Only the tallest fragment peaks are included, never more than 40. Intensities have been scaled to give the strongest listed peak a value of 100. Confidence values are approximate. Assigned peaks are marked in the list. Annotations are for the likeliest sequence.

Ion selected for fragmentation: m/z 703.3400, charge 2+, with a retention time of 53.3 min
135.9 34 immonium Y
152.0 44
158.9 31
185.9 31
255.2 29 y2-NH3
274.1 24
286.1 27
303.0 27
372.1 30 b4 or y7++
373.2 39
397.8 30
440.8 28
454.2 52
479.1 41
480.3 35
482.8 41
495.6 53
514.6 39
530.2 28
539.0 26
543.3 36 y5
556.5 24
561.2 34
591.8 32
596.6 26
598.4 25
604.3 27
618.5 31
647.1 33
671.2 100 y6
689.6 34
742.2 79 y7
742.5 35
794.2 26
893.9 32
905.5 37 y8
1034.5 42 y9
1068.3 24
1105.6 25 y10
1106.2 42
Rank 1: SVNAEYAQAEAPR - very high, 99%
Calculated mass: 1404.6634 Da; Mass error: +1.5 ppm; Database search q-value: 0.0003; Source protein: Dehydrogenase, related to short-chain alcohol dehydrogenases (H16_A1168, Q0KCG2); Location: 170-182; Species: Cupriavidus necator; Order not fixed by the main ion series: S1-N3, A9-R13

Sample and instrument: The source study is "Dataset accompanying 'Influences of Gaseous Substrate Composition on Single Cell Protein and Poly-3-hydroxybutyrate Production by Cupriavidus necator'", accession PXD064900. Sample origin: Cupriavidus necator H16. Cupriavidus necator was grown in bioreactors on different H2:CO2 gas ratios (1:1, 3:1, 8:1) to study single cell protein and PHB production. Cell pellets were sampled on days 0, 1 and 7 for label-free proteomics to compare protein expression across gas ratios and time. Experimental condition: strain: H16 (ATCC 17699); material: cell pellet; medium: defined minimal medium DSM 55 modified. Protease used: trypsin. For these measurements the instrument was Orbitrap Fusion Lumos. Fragment m/z values are accurate only to about 0.5.